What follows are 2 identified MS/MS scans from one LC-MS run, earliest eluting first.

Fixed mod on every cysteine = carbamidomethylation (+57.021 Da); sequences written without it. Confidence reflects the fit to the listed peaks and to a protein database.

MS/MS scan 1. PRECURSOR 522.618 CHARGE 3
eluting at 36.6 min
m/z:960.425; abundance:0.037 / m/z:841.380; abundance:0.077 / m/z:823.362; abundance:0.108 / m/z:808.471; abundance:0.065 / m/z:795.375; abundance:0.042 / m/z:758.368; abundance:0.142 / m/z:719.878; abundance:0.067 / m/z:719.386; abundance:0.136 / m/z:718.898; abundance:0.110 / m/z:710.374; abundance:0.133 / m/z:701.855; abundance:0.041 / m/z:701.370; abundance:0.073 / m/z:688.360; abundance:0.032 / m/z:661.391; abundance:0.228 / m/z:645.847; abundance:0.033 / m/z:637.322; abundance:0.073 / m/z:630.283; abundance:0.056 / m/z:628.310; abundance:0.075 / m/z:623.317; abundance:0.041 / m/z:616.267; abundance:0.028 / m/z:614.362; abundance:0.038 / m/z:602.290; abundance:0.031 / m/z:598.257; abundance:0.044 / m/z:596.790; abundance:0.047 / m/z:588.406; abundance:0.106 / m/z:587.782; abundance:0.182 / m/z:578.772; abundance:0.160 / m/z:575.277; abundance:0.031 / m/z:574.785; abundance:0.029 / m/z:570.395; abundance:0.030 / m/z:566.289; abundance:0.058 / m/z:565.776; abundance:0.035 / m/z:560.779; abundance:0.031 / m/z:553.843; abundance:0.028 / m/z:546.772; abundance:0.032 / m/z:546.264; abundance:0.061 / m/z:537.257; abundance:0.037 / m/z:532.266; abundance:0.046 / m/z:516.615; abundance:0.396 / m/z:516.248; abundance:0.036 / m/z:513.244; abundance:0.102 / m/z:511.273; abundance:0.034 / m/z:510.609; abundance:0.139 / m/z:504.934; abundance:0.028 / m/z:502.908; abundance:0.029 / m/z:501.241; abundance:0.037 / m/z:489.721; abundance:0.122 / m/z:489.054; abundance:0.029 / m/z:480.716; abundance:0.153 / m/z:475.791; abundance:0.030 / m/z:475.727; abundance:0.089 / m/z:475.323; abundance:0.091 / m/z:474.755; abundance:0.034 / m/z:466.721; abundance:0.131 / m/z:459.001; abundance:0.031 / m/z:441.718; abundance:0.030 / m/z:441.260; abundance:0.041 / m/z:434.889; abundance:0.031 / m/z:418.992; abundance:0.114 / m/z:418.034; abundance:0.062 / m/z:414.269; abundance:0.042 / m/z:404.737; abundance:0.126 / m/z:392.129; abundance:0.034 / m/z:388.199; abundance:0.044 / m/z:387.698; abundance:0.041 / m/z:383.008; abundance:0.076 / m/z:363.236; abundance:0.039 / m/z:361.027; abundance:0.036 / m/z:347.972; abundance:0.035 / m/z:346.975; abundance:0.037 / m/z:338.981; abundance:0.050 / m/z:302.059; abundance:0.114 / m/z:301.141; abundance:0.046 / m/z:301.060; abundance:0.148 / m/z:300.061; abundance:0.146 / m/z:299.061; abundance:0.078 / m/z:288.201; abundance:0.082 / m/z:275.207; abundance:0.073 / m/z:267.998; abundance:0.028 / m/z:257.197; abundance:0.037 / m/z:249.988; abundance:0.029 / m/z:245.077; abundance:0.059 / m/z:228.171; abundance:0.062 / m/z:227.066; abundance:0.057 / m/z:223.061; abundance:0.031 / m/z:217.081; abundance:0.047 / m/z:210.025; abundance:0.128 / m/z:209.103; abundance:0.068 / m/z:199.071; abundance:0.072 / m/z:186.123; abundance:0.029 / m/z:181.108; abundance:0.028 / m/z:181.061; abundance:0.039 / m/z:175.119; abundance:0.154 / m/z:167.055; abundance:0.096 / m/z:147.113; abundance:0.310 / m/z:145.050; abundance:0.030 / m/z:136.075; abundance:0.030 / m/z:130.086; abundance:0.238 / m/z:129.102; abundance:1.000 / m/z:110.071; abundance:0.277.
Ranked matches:
#1 EDSQRPGAHLTVKK - 99%
Modified residues: none; Measured neutral mass: 1564.832 Da
Peak annotations: 110.071 imm. H, 129.102 y1-H2O, 130.086 y1-NH3, 147.113 y1, 217.081 a2, 227.066 b2-H2O, 245.077 b2, 257.197 y2-H2O, 275.207 y2, 363.236 y6^2+, 441.260 y12^3+, 475.323 y4, 475.791 y9^2+, 480.716 b9-H2O^2+, 489.721 b9^2+, 516.615 p-H2O^3+, 537.257 b10-H2O^2+, 546.264 b10^2+, 553.843 y10^2+, 570.395 y5-H2O, 587.782 b11-H2O^2+, 588.406 y5, 596.790 b11^2+, 598.257 b5-H2O, 616.267 b5, 637.322 b12-H2O^2+, 661.391 y12^2+, 701.370 b13-H2O^2+, 701.855 b13-NH3^2+, 710.374 b13^2+, 718.898 y13^2+, 823.362 b8-H2O, 841.380 b8, 960.425 b9-H2O

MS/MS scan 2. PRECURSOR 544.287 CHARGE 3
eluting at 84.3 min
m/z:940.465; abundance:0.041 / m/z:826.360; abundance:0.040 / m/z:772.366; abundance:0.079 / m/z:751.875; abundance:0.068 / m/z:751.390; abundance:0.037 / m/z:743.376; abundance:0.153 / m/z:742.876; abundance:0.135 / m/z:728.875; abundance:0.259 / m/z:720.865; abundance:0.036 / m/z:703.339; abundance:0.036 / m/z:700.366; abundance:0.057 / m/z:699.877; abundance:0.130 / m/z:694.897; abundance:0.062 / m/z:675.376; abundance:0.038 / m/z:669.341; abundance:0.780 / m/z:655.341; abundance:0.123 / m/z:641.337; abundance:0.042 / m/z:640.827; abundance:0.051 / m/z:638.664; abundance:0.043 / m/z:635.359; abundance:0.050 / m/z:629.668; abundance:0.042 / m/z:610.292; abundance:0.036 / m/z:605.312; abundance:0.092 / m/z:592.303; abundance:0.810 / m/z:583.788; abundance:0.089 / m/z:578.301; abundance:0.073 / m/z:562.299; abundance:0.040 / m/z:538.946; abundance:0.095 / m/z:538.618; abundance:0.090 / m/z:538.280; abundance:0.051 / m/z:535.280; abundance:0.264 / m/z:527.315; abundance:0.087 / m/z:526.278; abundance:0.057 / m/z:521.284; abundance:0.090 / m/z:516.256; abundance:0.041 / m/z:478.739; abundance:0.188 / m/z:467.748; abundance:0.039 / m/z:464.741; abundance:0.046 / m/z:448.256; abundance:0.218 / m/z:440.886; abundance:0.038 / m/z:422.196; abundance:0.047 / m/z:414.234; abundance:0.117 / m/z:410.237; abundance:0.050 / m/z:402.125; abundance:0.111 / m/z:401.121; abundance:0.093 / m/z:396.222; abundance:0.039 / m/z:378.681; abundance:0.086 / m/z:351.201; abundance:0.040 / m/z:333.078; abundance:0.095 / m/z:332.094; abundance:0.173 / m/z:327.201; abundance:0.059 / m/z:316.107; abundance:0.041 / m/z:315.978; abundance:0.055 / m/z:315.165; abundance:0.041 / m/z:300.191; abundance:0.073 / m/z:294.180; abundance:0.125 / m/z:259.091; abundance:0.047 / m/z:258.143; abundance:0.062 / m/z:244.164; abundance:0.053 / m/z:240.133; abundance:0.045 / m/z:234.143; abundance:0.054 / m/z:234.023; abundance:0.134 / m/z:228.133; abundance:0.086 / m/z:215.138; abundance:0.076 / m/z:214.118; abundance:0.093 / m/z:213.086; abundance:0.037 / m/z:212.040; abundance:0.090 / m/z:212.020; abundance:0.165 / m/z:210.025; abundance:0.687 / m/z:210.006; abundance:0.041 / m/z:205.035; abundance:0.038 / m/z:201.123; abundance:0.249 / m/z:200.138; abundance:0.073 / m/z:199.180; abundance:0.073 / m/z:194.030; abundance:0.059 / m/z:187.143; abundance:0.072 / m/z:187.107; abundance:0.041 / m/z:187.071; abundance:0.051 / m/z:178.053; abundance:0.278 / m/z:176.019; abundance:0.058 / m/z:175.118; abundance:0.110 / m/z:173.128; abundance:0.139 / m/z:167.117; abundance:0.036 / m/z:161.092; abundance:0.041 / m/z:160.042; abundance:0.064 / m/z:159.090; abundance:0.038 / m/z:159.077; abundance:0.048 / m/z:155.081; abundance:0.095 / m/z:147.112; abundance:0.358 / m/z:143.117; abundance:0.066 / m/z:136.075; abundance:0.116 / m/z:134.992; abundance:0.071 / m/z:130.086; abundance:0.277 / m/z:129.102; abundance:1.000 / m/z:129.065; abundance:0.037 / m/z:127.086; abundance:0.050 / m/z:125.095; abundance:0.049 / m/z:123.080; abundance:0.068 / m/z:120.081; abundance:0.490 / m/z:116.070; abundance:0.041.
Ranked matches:
#1 RRCPGESLINPGFK - 99%
Modified residues: only the fixed ones; Measured neutral mass: 1629.839 Da
Peak annotations: 120.081 imm. F, 129.102 y1-H2O, 130.086 y1-NH3, 147.112 y1, 294.180 y2, 351.201 y3, 378.681 b6^2+, 422.196 b7^2+, 448.256 y4, 478.739 b8^2+, 526.278 b9-H2O^2+, 535.280 b9^2+, 538.280 p-H2O^3+, 538.618 p-H2O^3+ 13C, 562.299 y5, 583.788 b10-NH3^2+, 592.303 b10^2+, 610.292 b5-NH3, 640.827 b11^2+, 669.341 b12^2+, 675.376 y6, 728.875 y13-H2O^2+, 742.876 b13^2+, 743.376 b13^2+ 13C, 826.360 b7-NH3

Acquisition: Species listed for the study: Homo sapiens and Mus musculus. The digest was prepared with trypsin. Spectra were acquired on Q Exactive.